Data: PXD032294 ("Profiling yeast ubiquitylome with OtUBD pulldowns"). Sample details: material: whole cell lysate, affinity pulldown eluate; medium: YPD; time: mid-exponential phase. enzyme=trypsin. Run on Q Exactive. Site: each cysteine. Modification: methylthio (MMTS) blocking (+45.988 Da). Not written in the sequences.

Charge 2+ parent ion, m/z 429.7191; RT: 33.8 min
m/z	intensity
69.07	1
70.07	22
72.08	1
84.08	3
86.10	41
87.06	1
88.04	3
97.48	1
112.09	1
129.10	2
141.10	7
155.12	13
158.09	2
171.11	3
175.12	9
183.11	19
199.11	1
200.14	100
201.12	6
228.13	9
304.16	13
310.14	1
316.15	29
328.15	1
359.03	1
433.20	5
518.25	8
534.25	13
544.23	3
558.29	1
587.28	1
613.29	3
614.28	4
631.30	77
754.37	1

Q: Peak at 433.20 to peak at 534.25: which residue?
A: Difference 101.05, in line with threonine (T) (residue mass 101.05).

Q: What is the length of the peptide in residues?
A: Residues: 7.

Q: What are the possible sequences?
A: NIPTEER [99%]

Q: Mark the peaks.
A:
200.14 → a2
631.30 → y5
86.10 → immonium L/I
316.15 → y5 2+
70.07 → immonium P
534.25 → y4
304.16 → y2
228.13 → b2
175.12 → y1
433.20 → y3
614.28 → y5-NH3
171.11 → int. PT-CO
613.29 → y5-H2O
158.09 → y1-NH3
310.14 → int. PTE-H2O
87.06 → a1
112.09 → immonium R-NH3
199.11 → int. PT
328.15 → int. PTE

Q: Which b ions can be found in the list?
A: b2.

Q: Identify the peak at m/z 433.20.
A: Assignment for m/z 433.20: y3, i.e. the last 3 residues (EER), charge 1+.

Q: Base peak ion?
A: mz=200.14; ion=a2; description=the first 2 residues (NI), charge 1+, minus CO